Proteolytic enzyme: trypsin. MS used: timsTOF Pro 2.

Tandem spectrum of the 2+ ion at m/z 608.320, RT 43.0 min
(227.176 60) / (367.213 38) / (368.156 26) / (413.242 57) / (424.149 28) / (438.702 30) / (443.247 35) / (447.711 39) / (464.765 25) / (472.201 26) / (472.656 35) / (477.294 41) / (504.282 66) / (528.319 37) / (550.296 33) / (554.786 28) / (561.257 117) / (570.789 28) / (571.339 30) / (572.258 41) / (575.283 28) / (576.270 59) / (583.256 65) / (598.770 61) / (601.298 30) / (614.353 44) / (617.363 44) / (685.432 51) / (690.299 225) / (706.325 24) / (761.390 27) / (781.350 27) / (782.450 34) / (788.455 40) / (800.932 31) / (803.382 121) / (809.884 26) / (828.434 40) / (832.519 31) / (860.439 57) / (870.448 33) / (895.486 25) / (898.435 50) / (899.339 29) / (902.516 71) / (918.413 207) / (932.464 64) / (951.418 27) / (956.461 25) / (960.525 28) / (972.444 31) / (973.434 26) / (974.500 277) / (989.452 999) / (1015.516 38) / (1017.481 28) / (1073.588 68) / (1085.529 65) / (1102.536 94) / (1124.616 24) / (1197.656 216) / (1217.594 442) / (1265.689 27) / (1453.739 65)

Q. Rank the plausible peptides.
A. IIADLEEEQR (confidence 90%)

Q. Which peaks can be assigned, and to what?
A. 989.452 [y8] | 690.299 [y5] | 918.413 [y7] | 803.382 [y6] | 561.257 [y4] | 1102.536 [y9] | 1085.529 [y9-NH3] | 227.176 [b2] | 413.242 [b4] | 972.444 [y8-NH3]

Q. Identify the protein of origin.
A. Utrophin (UTRN, P46939), residues 3266 to 3275.